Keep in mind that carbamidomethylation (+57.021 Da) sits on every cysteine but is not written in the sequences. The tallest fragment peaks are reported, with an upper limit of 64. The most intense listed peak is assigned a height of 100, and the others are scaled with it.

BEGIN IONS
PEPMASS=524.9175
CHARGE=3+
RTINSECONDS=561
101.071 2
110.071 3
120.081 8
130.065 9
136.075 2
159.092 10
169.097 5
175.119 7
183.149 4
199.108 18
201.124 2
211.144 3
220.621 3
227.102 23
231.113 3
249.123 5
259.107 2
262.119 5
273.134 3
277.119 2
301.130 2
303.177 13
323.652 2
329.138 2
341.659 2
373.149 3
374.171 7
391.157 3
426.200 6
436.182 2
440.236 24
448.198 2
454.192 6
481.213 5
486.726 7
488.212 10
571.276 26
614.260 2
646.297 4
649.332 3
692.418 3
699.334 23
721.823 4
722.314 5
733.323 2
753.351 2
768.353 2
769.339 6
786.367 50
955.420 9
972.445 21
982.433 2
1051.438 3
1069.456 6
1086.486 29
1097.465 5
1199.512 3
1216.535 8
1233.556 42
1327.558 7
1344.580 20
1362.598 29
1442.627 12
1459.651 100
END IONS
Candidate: IPEFNWSQMHQR
Match probability: 0.99
Runners-up: nothing close
PTMs: none
Chemical formula: C70H101N21O19S
Calculated mass: 1571.7303 Da
Precursor mass error: +0.2 ppm
Cleavages seen: 11 of 11
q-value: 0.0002
Neutral mass: 1571.731 Da
Residues the ladder does not order: none
Explained peaks:
101.071,immonium Q
110.071,immonium H
120.081,immonium F
159.092,immonium W
175.119,y1
183.149,a2
199.108,int. PE-CO
211.144,b2
220.621,y3++
227.102,int. PE
249.123,int. EF-CO
259.107,int. EF-H2O
262.119,int. FN
273.134,int. NW-CO
277.119,int. EF
301.130,int. NW
303.177,y2
341.659,y5-NH3++
374.171,int. PEF
440.236,y3
448.198,int. FNW
486.726,y7++
488.212,int. PEFN
571.276,y4
699.334,y5
768.353,y6-H2O
769.339,y6-NH3
786.367,y6
955.420,y7-NH3
972.445,y7
1069.456,y8-NH3
1086.486,y8
1216.535,y9-NH3
1233.556,y9
1344.580,y10-H2O
1362.598,y10
1442.627,y11-NH3
1459.651,y11

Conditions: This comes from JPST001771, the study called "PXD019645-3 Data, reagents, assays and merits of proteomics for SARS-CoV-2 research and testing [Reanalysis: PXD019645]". Conditions of this sample: material: cells. Protein digestion was performed with trypsin. Data were collected on Orbitrap Fusion Lumos.